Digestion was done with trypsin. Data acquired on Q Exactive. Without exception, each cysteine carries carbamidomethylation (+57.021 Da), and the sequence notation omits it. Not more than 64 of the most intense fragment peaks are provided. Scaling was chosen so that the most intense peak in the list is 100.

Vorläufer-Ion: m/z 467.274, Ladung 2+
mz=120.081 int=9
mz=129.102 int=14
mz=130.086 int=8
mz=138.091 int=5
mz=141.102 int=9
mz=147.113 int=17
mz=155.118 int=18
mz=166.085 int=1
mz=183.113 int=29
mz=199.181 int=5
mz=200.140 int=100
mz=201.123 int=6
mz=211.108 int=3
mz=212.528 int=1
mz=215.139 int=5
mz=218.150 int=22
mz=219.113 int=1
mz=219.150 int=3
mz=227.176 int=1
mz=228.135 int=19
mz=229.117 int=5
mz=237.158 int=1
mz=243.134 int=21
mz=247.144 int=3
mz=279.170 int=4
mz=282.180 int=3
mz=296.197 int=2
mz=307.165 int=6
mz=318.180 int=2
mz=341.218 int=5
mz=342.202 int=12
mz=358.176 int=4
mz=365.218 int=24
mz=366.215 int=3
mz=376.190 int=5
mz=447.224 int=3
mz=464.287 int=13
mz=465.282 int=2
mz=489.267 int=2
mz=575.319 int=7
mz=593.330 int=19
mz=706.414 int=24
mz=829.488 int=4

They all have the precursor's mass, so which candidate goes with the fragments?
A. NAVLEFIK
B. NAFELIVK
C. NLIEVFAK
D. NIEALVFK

C fits best.

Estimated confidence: 0.99
Ions assigned: Imm-F (120.081) | y1-H2O (129.102) | y1-NH3 (130.086) | y1 (147.113) | int LI-CO (199.181) | a2 (200.140) | y2-NH3 (201.123) | b2-NH3 (211.108) | int IE-CO (215.139) | y2 (218.150) | int FA (219.113) | int VF-CO (219.150) | int LI (227.176) | b2 (228.135) | int EV (229.117) | int IE (243.134) | int VF (247.144) | int VFA (318.180) | b3 (341.218) | int IEV (342.202) | int EVF-H2O (358.176) | y3 (365.218) | int EVF (376.190) | int EVFA (447.224) | y4 (464.287) | int IEVF (489.267) | y5-H2O (575.319) | y5 (593.330) | y6 (706.414)